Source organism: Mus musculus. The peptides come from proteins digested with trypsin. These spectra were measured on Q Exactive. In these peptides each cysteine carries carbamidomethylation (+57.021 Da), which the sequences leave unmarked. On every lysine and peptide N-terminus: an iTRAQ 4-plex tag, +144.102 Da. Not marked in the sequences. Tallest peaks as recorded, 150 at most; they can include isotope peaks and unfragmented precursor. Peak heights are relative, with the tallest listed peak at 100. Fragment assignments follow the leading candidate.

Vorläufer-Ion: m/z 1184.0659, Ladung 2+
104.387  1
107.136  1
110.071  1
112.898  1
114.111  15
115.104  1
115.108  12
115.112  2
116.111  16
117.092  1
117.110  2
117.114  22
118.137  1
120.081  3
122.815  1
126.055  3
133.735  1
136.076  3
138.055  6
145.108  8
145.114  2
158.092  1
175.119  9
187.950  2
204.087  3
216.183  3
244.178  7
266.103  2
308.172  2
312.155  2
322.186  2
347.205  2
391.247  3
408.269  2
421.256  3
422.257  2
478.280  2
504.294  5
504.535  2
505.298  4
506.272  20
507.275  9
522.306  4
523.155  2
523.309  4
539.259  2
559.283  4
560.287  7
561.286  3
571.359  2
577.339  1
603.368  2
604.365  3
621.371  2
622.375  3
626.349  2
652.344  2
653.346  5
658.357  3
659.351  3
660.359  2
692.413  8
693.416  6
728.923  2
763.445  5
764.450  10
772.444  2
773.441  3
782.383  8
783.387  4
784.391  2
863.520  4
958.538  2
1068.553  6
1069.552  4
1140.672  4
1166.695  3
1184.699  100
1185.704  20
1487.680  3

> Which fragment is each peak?
y1 175.119
y4 539.259
y5 652.344
y9 1068.553
b1 244.178
b2 391.247
b3 506.272
b4 653.346
b5 782.383
y1-NH3 158.092
a1 216.183
a3 478.280
immonium F 120.081
immonium Y 136.076
whole tag 145.108
reporter ion 114.111
reporter ion 115.104
reporter ion 115.108
reporter ion 115.112
reporter ion 116.111
reporter ion 117.110
reporter ion 117.114
b3 isotope 507.275
b5 isotope 783.387
b5 2nd isotope 784.391
y9 isotope 1069.552

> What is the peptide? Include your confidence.
VFDFEVSSEDMATLLSYNR (99%)

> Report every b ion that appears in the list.
b1, b2, b3, b4 and b5.

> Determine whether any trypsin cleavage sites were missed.
None.

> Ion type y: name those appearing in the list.
y1, y4, y5 and y9.